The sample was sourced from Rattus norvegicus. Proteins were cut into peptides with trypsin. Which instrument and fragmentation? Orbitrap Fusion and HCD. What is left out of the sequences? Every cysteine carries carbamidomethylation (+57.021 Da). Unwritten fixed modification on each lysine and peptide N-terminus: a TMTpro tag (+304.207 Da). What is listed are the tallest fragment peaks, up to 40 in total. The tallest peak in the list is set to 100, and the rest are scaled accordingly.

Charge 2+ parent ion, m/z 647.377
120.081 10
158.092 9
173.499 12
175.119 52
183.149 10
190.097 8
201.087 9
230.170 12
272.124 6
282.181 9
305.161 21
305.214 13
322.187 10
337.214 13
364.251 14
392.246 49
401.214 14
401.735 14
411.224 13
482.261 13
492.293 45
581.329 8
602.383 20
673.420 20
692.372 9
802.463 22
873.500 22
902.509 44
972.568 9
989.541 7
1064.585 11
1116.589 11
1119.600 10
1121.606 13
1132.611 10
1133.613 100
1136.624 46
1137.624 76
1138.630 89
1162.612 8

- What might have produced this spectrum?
  SPIAEAVFR
Confidence in the match: almost certain, 99%

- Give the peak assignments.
  175.119 -> y1, 392.246 -> b1, 492.293 -> y4, 902.509 -> y8, 802.463 -> b5, 873.500 -> b6, 305.161 -> y2-NH3, 602.383 -> b3, 673.420 -> b4, 364.251 -> a1, 482.261 -> int PIAEA, 305.214 -> whole tag, 411.224 -> int PIAE, 120.081 -> Imm-F, 322.187 -> y2, 282.181 -> int PIA, 158.092 -> y1-NH3, 972.568 -> b7, 692.372 -> y6, 581.329 -> int PIAEAV, 272.124 -> int AEA

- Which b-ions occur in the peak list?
  b1, b3, b4, b5, b6 and b7.

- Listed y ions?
  y1, y2, y4, y6 and y8.